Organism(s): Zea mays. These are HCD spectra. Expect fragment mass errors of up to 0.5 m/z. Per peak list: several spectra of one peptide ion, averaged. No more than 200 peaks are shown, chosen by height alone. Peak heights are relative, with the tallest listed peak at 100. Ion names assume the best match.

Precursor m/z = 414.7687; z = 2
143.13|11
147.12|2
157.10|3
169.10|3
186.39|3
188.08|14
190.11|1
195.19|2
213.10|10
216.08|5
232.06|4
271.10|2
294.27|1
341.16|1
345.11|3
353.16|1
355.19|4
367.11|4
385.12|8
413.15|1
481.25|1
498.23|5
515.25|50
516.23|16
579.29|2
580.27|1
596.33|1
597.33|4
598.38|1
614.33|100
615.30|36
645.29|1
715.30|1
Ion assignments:
ion	m/z
y2 +GR	232.06
y3 +L	345.11
y5 +LG	515.25
y6 +V	614.33
y1-18	157.10
y4-17	385.12
y5-17	498.23
y5 iso1	516.23
y6 iso1	615.30
Leading candidate: TIVLGLGR (98%)
Formula: C37H69N11O10 | Residues whose order the peaks leave open: T1-I2, L4-G5, G7-R8